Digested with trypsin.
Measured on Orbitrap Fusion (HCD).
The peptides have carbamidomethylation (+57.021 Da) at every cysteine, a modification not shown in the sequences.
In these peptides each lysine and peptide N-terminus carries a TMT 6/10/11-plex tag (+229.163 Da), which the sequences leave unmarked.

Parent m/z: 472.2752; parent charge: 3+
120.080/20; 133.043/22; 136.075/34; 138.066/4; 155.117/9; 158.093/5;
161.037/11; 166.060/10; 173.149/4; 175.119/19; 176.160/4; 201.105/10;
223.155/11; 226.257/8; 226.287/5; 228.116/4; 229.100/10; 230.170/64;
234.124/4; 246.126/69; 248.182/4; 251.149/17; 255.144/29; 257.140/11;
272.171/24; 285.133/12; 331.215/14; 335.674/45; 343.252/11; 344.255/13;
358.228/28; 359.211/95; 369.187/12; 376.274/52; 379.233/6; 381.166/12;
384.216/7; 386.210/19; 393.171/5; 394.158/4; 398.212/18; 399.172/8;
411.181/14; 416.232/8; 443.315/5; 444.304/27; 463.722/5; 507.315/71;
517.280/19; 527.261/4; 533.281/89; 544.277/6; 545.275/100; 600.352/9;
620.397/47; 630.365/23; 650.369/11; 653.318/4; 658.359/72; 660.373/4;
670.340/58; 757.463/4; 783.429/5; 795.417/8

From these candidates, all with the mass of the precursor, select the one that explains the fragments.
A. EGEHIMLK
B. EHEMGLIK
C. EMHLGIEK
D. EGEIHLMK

D, sequence EGEIHLMK. Match counts for b and y ions: 7 for A, 2 for B, 2 for C and 11 for D.

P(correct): 99%
Assigned peaks: 376.274 [y1], 507.315 [y2], 620.397 [y3], 757.463 [y4], 379.233 [y4++], 359.211 [b1], 416.232 [b2], 545.275 [b3], 658.359 [b4], 795.417 [b5], 398.212 [b5++], 527.261 [b3-H2O], 331.215 [a1], 517.280 [a3], 630.365 [a4], 230.170 [cleaved tag]